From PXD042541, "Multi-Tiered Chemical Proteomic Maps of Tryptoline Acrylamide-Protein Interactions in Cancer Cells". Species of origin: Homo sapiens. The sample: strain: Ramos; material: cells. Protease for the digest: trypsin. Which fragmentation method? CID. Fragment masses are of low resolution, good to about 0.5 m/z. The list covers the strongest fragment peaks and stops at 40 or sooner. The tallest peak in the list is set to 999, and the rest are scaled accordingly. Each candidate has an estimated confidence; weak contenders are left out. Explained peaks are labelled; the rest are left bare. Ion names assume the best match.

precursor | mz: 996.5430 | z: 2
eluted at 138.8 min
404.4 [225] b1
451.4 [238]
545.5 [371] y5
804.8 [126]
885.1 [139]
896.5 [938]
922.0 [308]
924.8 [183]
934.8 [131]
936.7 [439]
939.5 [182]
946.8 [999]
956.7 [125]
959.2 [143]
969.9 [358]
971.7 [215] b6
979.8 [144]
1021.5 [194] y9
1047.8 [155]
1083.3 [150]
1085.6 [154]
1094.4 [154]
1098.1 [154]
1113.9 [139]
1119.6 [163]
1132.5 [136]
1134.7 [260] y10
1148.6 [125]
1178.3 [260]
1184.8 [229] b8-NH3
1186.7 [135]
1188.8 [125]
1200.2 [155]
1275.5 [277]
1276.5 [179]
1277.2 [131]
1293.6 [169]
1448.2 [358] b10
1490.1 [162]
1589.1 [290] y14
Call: [+304.2071]-VVNQLLTEMDGLEAR (0.90)
Chemical formula: C79[13C]7H147N21[15N]2O28S
Calculated mass: 1991.0682 Da
Share of listed intensity explained: 23%
Protein: Nuclear valosin-containing protein-like (NVL, O15381)
Position in protein: 701-715
Protein's organism: Homo sapiens
Observed mass: 1991.071 Da
Order not shown by the fragments: V2-L5, T7-D10, G11-R15